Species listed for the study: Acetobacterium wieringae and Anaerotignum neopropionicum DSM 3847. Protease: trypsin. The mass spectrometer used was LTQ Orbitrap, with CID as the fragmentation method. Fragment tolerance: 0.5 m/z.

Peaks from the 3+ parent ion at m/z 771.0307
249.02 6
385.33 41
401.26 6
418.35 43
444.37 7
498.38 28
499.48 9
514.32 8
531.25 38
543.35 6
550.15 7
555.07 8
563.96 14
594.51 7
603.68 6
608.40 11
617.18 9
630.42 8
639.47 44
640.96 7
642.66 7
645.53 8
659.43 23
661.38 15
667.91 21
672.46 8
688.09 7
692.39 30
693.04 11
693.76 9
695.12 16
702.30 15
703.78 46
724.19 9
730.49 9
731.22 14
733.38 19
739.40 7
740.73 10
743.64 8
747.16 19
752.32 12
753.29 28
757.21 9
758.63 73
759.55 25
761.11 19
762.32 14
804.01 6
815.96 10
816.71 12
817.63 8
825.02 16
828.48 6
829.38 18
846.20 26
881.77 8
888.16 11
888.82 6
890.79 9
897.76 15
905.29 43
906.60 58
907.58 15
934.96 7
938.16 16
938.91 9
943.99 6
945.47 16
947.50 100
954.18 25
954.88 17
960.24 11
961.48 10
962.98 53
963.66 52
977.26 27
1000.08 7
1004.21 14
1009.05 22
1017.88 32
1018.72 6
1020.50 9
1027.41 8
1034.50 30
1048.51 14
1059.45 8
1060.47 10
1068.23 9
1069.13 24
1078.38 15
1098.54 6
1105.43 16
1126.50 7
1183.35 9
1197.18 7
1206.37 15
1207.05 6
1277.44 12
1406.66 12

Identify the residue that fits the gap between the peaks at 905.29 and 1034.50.
They sit 129.21 apart, and that matches glutamate (E) (residue mass 129.04).

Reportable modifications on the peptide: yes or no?
None to report.

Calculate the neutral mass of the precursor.
2310.070 Da = 3 × (m/z − 1.00728).

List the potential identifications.
YILDNQVMTQAEMDQLNER, confident

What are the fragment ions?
{"a2": 249.02, "y3-NH3": 401.26, "y3": 418.35, "y4-NH3": 514.32, "y4": 531.25, "b10++": 603.68, "y10++": 617.18, "b11-H2O++": 630.42, "b11++": 639.47, "y5": 659.43, "y11++": 667.91, "b12++": 703.78, "y12++": 733.38, "b6": 747.16, "b7-H2O": 828.48, "b7-NH3": 829.38, "b15-H2O++": 881.77, "b15++": 890.79, "y7": 905.29, "b16++": 947.50, "b8": 977.26, "y17++": 1017.88, "y8": 1034.50, "b18++": 1069.13, "b9": 1078.38, "y9": 1105.43, "b10": 1206.37, "b11": 1277.44, "b12": 1406.66}